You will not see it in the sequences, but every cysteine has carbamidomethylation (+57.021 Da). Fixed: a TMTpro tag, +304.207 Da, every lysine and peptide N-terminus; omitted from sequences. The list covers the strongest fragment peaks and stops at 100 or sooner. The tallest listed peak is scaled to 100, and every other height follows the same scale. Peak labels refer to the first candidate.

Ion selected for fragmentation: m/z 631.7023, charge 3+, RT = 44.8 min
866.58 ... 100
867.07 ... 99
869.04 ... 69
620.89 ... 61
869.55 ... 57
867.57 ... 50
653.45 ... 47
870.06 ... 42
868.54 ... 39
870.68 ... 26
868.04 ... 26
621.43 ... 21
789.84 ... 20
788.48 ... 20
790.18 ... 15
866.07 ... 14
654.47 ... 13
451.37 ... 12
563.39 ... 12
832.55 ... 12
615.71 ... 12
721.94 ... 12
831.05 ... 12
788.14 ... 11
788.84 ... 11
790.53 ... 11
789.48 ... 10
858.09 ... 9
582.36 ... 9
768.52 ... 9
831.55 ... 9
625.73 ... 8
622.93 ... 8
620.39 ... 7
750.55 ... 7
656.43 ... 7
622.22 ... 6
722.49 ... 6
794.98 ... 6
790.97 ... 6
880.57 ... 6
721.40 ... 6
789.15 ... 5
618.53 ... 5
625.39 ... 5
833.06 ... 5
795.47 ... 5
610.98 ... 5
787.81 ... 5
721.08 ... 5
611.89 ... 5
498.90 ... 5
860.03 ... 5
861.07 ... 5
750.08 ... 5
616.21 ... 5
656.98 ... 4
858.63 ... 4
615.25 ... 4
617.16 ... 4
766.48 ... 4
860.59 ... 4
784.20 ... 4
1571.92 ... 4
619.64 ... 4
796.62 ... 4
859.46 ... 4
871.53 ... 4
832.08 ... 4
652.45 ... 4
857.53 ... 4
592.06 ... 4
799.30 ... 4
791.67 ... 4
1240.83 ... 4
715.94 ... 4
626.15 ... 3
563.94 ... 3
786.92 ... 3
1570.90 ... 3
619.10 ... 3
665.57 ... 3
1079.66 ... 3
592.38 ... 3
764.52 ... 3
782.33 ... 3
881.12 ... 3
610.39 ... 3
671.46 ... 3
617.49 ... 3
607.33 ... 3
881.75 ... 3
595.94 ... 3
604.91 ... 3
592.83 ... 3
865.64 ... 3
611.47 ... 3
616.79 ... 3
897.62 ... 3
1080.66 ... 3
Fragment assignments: {"y(1)+": 451.37, "b(4)++": 498.90, "b(5)++": 563.39, "y(2)+": 582.36, "b(6)++": 620.89, "precursor-H2O+++": 625.73, "y(3)+": 653.45, "y(3)+ 13C": 654.47, "y(6)++": 665.57, "y(7)++": 715.94, "b(8)++": 721.94, "y(8)++": 766.48, "y(4)+": 768.52, "b(6)+": 1240.83}
Putative IDs:
1. GTTKEDAMK, strong
Calculated mass: 1892.0859 Da; Cleavages seen: 8 of 8; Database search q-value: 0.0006; Precursor neutral mass: 1892.085 Da

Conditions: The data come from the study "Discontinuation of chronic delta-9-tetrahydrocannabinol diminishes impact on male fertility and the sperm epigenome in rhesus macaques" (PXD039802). Sample species: Macaca mulatta. Recorded for this sample: run type: fraction series; material: seminal fluid; mixed conditions: pre-THC, moderate THC, heavy THC and post-discontinuation samples plus pooled reference. Enzyme used for proteolysis: trypsin. The mass spectrometer was Orbitrap Fusion. MS2 resolution: low (0.5 m/z tolerance).